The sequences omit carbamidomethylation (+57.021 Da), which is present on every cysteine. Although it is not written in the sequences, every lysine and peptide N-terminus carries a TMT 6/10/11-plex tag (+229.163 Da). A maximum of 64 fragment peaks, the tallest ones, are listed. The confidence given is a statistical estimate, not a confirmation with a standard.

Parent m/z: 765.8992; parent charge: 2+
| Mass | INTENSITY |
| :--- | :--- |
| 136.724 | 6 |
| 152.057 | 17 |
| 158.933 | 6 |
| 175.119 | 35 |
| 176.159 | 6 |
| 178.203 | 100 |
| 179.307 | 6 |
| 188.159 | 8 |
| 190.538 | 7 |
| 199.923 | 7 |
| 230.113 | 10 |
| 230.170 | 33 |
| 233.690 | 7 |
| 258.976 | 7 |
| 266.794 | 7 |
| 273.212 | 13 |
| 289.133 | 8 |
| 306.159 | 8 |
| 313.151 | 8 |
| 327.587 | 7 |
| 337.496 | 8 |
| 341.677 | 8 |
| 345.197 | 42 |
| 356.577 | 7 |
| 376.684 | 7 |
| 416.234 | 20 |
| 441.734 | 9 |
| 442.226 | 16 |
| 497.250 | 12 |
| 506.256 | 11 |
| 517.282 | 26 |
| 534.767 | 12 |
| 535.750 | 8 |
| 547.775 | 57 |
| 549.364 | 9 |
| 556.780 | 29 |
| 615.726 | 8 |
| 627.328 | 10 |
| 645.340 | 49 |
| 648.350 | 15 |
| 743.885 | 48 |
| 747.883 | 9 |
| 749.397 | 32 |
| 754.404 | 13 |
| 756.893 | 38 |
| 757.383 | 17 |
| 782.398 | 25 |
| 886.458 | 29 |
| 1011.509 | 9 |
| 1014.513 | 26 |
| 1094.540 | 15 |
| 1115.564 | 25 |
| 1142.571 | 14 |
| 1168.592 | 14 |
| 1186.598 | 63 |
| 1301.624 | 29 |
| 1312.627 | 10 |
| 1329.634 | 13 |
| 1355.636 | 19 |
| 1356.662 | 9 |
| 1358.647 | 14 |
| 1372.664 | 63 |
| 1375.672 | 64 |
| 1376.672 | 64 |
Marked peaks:
y(10)	1186.598
b(8)-H2O²⁺	547.775
b(4)	645.340
b(1)	345.197
precursor-H2O²⁺	756.893
y(1)	175.119
intact tag	230.170
y(6)	749.397
y(7)	886.458
b(8)²⁺	556.780
y(8)	1014.513
b(3)	517.282
b(5)	782.398
y(9)	1115.564
b(2)	416.234
precursor-NH3²⁺	757.383
b(6)²⁺	442.226
b(8)-H2O	1094.540
y(5)	648.350
y(10)-H2O	1168.592
a(5)	754.404
b(7)-H2O²⁺	497.250
b(7)²⁺	506.256
b(4)-H2O	627.328
int. TQ	230.113
b(7)	1011.509
y(2)	306.159
y(2)-NH3	289.133
Assignment: DATQHTQTLMR
Confidence in the match: secure, 99%
Elemental formula: C60[13C]4H108N19[15N]O21S
From protein: Peroxisomal acyl-coenzyme A oxidase 2 (Acox2, Q9QXD1)
Residues: 513-523
Measured neutral mass: 1529.784 Da

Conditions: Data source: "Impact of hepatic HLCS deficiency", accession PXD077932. Sample species: Mus musculus. Sample details: run type: fraction series; material: liver; genotype: Hlcs floxed; time: 24 h fasted; tmt mix: eGFP-injected control and iCre-injected Hlcs liver knockout; fraction: 19. Proteins were digested with trypsin. Which instrument and fragmentation? Orbitrap Fusion Lumos and HCD.